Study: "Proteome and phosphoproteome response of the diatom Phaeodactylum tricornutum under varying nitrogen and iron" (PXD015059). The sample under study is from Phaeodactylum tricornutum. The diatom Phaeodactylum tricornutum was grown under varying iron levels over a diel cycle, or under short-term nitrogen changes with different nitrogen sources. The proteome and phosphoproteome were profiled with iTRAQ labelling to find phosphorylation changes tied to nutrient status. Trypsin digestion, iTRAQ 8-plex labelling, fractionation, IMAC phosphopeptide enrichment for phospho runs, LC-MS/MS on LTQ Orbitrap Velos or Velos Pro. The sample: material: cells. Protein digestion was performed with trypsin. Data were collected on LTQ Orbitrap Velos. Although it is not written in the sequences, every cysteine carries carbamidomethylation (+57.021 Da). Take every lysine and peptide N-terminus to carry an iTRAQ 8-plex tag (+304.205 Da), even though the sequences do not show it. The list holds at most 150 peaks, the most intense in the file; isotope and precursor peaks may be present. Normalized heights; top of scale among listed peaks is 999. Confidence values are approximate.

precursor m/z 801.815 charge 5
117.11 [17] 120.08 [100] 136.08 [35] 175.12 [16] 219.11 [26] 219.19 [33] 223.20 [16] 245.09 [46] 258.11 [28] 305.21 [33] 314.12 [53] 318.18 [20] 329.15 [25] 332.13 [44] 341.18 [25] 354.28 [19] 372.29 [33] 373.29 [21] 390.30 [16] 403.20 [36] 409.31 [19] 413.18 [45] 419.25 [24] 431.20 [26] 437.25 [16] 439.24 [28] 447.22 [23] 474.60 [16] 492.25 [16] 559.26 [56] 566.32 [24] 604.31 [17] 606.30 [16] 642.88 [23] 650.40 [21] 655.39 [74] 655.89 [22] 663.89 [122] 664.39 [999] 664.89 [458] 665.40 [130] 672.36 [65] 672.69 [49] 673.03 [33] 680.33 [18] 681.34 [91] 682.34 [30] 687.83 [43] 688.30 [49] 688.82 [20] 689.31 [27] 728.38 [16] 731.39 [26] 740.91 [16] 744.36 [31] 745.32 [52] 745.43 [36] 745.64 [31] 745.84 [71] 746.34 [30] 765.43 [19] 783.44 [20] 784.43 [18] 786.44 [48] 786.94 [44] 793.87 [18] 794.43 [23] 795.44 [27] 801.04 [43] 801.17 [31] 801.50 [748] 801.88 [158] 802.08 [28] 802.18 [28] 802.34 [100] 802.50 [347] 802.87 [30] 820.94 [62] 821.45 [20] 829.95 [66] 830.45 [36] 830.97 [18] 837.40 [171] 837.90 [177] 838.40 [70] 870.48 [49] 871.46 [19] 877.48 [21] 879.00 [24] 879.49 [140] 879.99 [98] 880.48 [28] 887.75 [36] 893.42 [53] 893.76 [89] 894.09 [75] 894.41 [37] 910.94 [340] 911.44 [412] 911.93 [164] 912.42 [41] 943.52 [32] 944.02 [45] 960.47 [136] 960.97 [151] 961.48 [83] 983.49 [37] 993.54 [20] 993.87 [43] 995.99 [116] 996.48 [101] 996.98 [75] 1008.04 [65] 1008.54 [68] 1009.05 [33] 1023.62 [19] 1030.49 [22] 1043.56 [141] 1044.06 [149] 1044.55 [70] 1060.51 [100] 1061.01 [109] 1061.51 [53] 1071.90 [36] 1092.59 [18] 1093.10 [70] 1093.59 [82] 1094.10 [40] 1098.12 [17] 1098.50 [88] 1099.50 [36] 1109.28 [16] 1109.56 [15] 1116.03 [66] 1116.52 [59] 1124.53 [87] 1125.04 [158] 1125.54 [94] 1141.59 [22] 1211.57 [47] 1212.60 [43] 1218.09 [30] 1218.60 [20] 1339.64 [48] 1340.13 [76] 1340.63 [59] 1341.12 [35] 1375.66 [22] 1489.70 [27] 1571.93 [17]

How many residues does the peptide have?
The peptide has 28 residues.

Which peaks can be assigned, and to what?
y1 +R: 175.12
y5: 731.39
y7 +HD: 983.49
y7^2+: 492.25
y8 +D: 1098.50
y9 +I: 1211.57
y9^2+: 606.30
y10^2+ +Y: 687.83
y11 +D: 1489.70
y13^2+ +AL: 837.40
y14^2+ +F: 910.94
y15^2+ +V: 960.47
y16^2+ +A: 995.99
y17^2+ +E: 1060.51
y18^2+ +Q: 1124.53
y22^2+: 1339.64
y22^3+: 893.42
b1 +N: 419.25
b2 +F: 566.32
b3 +D: 681.34
b4 +L: 794.43
b6^2+ +TK: 664.39
b8^2+ +PM(ox): 786.44
b9^2+ +S: 829.95
b10^2+ +V: 879.49
b11^2+ +Q: 943.52
b12^2+ +E: 1008.04
b13^2+ +A: 1043.56
b14^2+ +V: 1093.10
y18-NH3^2+: 1116.03
b5-H2O: 877.48
b6-H2O^2+: 655.39
b9-H2O^2+: 820.94
b10-H2O^2+: 870.48
int(FA): 219.11
int(PM(ox)): 245.09
int(QE): 258.11
int(PM(ox)S-H2O): 314.12
int(AVF): 318.18
int(QEA): 329.15
int(PM(ox)S): 332.13
int(PM(ox)SV): 431.20
int(EAVF): 447.22
int(PM(ox)SVQ): 559.26
int(PM(ox)SVQE): 688.30
immonium Y: 136.08
tag reporter: 117.11
b6-H2O^2+ isotope: 655.89
b6^2+ isotope: 664.89
b6^2+ 2nd isotope: 665.40
b3 isotope: 682.34
int(PM(ox)SVQE) isotope: 689.31
b8^2+ isotope: 786.94
b9^2+ isotope: 830.45
y13^2+ isotope: 837.90
y13^2+ 2nd isotope: 838.40
b10^2+ isotope: 879.99
b10^2+ 2nd isotope: 880.48
y22^3+ isotope: 893.76
y22^3+ 2nd isotope: 894.09
y14^2+ isotope: 911.44
y14^2+ 2nd isotope: 911.93
y15^2+ isotope: 960.97
y15^2+ 2nd isotope: 961.48
y16^2+ isotope: 996.48
y16^2+ 2nd isotope: 996.98
b12^2+ isotope: 1008.54
b12^2+ 2nd isotope: 1009.05
b13^2+ isotope: 1044.06
y17^2+ isotope: 1061.01
y17^2+ 2nd isotope: 1061.51
b14^2+ isotope: 1093.59
b14^2+ 2nd isotope: 1094.10
y8 isotope: 1099.50
y18-NH3^2+ isotope: 1116.52
y18^2+ isotope: 1125.04
y18^2+ 2nd isotope: 1125.54
y22^2+ isotope: 1340.13
y22^2+ 2nd isotope: 1340.63
y22^2+ 3rd isotope: 1341.12

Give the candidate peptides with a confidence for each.
NFDLTKPM(ox)SVQEAVFALDYIDHDFYVFR
How sure: 99%
Also possible: none in contention

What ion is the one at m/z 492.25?
You are looking at y7^2+ at m/z 492.25, which corresponds to the last 7 residues (HDFYVFR), charge 2+.